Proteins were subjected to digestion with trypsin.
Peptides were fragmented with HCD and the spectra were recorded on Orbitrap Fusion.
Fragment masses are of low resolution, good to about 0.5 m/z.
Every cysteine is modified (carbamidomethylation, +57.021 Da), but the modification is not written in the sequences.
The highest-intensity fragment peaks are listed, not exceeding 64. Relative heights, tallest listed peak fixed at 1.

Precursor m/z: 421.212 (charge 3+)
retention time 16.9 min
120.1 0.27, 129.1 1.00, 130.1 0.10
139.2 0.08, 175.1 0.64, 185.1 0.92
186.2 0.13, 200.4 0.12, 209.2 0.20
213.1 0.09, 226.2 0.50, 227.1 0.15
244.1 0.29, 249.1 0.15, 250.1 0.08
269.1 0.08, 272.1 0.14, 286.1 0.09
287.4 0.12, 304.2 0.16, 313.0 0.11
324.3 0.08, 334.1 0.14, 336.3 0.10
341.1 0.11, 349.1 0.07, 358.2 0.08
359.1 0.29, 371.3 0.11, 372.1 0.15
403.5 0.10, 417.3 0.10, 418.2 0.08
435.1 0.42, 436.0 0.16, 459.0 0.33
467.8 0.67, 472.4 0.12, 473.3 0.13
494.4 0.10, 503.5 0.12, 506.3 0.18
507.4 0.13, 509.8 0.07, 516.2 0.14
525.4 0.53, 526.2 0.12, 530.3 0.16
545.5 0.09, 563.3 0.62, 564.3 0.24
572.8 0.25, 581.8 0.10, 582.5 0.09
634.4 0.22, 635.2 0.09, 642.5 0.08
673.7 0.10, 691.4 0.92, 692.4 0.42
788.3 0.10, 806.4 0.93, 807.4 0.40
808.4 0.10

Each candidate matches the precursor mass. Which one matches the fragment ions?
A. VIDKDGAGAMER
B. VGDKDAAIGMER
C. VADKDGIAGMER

Selected: A, VIDKDGAGAMER.

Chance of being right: 0.99
Identified fragments:
* 806.4 = y8
* 691.4 = y7
* 185.1 = a2
* 467.8 = y9(2+)
* 175.1 = y1
* 563.3 = y5
* 525.4 = y10(2+)
* 692.4 = y7 iso1
* 807.4 = y8 iso1
* 564.3 = y5 iso1
* 634.4 = y6
* 506.3 = y4
* 304.2 = y2
* 581.8 = y11(2+)
* 417.3 = y3-H2O
* 213.1 = b2
* 635.2 = y6 iso1